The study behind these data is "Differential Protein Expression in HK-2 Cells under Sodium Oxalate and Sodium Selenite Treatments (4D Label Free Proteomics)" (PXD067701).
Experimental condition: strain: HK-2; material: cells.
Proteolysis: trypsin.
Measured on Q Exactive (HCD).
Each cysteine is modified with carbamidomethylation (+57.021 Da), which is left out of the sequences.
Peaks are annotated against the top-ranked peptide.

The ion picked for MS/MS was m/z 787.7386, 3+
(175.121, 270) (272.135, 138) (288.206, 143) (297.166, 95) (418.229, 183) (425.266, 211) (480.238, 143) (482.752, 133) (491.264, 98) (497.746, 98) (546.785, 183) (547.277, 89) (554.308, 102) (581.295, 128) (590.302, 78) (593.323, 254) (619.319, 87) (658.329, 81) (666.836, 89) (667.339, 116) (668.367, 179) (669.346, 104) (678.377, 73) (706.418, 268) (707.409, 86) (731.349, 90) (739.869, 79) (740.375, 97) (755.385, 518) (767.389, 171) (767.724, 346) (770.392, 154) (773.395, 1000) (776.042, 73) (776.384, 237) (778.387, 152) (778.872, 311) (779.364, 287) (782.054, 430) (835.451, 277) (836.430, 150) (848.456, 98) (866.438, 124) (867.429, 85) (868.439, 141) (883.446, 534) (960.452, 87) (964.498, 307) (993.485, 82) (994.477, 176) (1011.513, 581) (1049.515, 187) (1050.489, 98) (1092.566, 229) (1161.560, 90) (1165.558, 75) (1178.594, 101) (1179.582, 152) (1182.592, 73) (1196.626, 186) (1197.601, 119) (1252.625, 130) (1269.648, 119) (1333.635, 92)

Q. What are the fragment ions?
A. 175.121 y1+ +R, 288.206 y2+ +L, 425.266 y3+ +H, 554.308 y4+ +E, 668.367 y5+ +N, 755.385 y6+ +S, 883.446 y7+ +Q, 1011.513 y8+ +Q, 1182.592 y9+ +K[Carbamyl], 1269.648 y10+ +S, 272.135 b2+ +RD, 480.238 b4+ +HA, 593.323 b5+ +L, 297.166 b5++, 706.418 b6+ +L, 835.451 b7+ +E, 418.229 b7++, 964.498 b8+ +E, 482.752 b8++, 1092.566 b9+ +Q, 546.785 b9++, 1179.582 b10+ +S, 590.302 b10++, 739.869 b12++ +K[Carbamyl]Q, 866.438 y7-NH3+, 993.485 y8-H2O+, 994.477 y8-NH3+, 497.746 y8-NH3++, 1165.558 y9-NH3+, 1252.625 y10-NH3+, 1161.560 b10-H2O+, 581.295 b10-H2O++, 1333.635 b11-NH3+, 666.836 b11-H2O++, 667.339 b11-NH3++, 731.349 b12-NH3++, 960.452 b16-NH3++, 782.054 p-NH3+++, 740.375 b12++ 13C

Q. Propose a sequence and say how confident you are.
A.
- RDHALLEEQSK[Carbamyl]QQSNEHLR | 90%

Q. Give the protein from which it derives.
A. Alpha-actinin-4 (ACTN4, O43707), residues 633 to 651.